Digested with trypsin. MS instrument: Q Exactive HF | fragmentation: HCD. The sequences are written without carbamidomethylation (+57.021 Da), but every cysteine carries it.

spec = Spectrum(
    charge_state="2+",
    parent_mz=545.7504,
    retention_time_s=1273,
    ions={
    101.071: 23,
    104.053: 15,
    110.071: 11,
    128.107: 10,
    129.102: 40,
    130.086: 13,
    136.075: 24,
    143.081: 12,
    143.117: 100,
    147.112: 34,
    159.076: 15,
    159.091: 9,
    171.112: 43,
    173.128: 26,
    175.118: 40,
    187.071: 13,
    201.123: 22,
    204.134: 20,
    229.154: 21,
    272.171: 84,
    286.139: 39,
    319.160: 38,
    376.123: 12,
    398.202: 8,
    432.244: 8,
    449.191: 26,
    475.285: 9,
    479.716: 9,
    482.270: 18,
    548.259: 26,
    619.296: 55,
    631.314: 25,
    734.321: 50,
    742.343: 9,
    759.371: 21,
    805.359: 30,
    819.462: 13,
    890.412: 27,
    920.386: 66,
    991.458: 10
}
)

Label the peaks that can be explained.
y(1) +R (175.12) | y(3) +NC (449.19) | y(4) +V (548.26) | y(5) +A (619.30) | y(6) +D (734.32) | y(7) +A (805.36) | y(8) +D (920.39) | b(2) +GI (171.11) | b(3) +D (286.14) | a(2) (143.12) | int(DA-CO) (159.08) | int(DA) (187.07)

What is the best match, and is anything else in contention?
GIDADAVNCR (0.99)

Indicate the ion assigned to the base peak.
m/z 143.117 represents a(2), namely the first 2 residues (GI), charge 1+, minus CO.

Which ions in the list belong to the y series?
y1, y3, y4, y5, y6, y7 and y8.

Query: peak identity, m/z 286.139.
The identity of the m/z 286.139 peak is b(3): the first 3 residues (GID), charge 1+.

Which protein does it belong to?
Uncharacterized protein LOC116307697 (LOC116307697, A0A6P8J2R6, Actinia tenebrosa), residues 57 to 66.